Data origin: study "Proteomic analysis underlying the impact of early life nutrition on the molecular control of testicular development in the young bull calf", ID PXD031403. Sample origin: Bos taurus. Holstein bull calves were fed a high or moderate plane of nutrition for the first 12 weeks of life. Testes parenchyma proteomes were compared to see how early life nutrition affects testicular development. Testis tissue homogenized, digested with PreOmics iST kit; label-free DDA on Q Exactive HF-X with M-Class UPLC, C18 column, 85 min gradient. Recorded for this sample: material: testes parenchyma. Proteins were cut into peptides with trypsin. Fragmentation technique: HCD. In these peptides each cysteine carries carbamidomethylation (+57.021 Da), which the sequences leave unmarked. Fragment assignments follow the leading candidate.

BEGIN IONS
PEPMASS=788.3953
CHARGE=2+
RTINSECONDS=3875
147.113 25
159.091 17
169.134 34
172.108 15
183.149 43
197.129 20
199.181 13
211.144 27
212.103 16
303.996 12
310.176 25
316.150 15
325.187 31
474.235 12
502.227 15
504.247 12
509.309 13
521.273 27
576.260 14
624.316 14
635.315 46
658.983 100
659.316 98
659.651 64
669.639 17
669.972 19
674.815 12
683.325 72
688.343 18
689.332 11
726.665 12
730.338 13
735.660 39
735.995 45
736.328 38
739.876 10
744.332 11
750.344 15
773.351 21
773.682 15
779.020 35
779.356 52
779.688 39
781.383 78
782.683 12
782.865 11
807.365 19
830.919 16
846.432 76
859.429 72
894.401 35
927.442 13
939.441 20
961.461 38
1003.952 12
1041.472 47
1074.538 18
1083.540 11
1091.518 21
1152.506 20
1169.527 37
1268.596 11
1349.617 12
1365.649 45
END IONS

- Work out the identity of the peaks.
  y1 at 147.113, y6 at 750.344, y7 at 807.365, y8 at 894.401, y9 at 1041.472, y10 at 1169.527, y11 at 1268.596, y12 at 1365.649, y12++ at 683.325, y13++ at 739.876, b2 at 211.144, y10-NH3 at 1152.506, y10-H2O++ at 576.260, y12-NH3++ at 674.815, a2 at 183.149, int PVQ at 325.187

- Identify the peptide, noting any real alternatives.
  1. PLPVQFSGNCSLEK [near certain, 99%]

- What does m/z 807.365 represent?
  You are looking at y7 at m/z 807.365, which corresponds to the last 7 residues (GNCSLEK), charge 1+.

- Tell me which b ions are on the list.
  b2.

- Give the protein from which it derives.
  NADH dehydrogenase [ubiquinone] 1 alpha subcomplex subunit 10, mitochondrial (NDUFA10, P34942), residues 91 to 104.